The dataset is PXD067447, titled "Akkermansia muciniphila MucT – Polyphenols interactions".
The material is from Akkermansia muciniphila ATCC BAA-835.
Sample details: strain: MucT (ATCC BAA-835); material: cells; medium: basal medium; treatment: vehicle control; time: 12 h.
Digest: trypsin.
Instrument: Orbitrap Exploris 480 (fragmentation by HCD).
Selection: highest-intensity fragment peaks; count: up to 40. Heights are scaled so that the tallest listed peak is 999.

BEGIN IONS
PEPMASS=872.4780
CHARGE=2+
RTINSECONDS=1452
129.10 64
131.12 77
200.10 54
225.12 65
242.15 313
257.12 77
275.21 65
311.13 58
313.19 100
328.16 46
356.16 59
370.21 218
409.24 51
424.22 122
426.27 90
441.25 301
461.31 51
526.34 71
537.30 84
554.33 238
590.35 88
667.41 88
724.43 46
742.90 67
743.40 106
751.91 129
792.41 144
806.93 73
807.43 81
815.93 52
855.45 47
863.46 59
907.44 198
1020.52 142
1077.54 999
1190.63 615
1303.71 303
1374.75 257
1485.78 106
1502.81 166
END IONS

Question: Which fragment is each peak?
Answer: 275.21 (y2 +KK), 461.31 (y4 +SV), 590.35 (y5 +E), 792.41 (y7 +SD), 907.44 (y8 +D), 1020.52 (y9 +L), 1077.54 (y10 +G), 1190.63 (y11 +L), 1303.71 (y12 +L), 1374.75 (y13 +A), 1502.81 (y14 +Q), 751.91 (y14++), 815.93 (y15++ +Q), 242.15 (b2 +IQ), 370.21 (b3 +Q), 441.25 (b4 +A), 554.33 (b5 +L), 667.41 (b6 +L), 724.43 (b7 +G), 129.10 (y1-H2O), 1485.78 (y14-NH3), 742.90 (y14-H2O++), 743.40 (y14-NH3++), 806.93 (y15-H2O++), 807.43 (y15-NH3++), 225.12 (b2-NH3), 424.22 (b4-NH3), 537.30 (b5-NH3), 526.34 (a5), 200.10 (internal QA), 257.12 (internal QQ), 313.19 (internal QAL), 328.16 (internal QQA), 426.27 (internal QALL)

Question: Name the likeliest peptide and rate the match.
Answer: IQQALLGLDSDESVKK 99%